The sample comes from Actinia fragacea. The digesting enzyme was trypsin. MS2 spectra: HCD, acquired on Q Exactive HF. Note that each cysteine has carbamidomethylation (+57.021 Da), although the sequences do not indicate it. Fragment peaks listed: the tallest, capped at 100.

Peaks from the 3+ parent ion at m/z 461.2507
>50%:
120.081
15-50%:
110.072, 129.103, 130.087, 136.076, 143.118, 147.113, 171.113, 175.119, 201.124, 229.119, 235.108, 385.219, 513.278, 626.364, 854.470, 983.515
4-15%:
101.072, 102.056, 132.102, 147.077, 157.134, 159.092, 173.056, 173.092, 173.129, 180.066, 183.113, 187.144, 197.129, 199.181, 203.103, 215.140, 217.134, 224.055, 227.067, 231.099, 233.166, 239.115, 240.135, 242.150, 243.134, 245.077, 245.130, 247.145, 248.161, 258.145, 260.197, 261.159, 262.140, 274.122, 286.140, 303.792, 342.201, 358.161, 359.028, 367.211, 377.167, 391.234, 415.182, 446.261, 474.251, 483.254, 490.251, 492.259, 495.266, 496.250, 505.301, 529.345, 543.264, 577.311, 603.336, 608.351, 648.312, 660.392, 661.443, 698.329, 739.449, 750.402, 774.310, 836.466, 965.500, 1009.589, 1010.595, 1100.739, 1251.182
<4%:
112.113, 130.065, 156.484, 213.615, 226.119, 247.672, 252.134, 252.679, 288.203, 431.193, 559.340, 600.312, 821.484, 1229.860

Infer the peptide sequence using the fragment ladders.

The precursor appears at m/z 461.2507 with charge 3+; its neutral mass is 1380.730 Da.

Reading the y ions from the C-terminus, with water plus a proton (19.018) as the start:
y1 147.113: +128.095 = K
y2 248.161: +101.048 = T
y3 385.219: +137.058 = H
y4 513.278: +128.059 = Q
y5 626.364: +113.086 = L/I
y6 739.449: +113.085 = L/I
y7 854.470: +115.021 = D
y8 983.515: +129.045 = E
Between the last y ion and the whole peptide (MH+): 398.22 = residues not identified by this step

b series, read from the N-terminus, beginning at a proton (1.007):
b2 229.119: +228.112 = perhaps D + L/I, or E + V, or M + P (order unknown)
b3 286.140: +57.021 = G

From b 286.140, y 983.515 and the neutral mass: 113.09 = L/I

From these steps alone: (228.112 Da)GLEDLLQHTK. L = Leu or Ile.

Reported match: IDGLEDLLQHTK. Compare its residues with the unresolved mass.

Gap 228.112 -> ID (228.111)
Calculated mass 1380.725 Da; observed 1380.730 Da.

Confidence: 0.99
Peak annotations: 101.072 Imm-Q, 102.056 Imm-E, 110.072 Imm-H, 129.103 y(1)-H2O, 130.087 y(1)-NH3, 147.113 y(1), 201.124 a(2), 229.119 b(2), 248.161 y(2), 258.145 a(3), 286.140 b(3), 342.201 DLL internal, 358.161 LED internal, 367.211 y(3)-H2O, 385.219 y(3), 415.182 DGLE internal, 483.254 y(8)-H2O^2+, 492.259 y(8)^2+, 495.266 y(4)-H2O, 496.250 y(4)-NH3, 513.278 y(4), 577.311 y(10)^2+, 608.351 y(5)-H2O, 626.364 y(5), 739.449 y(6), 836.466 y(7)-H2O, 854.470 y(7), 965.500 y(8)-H2O, 983.515 y(8)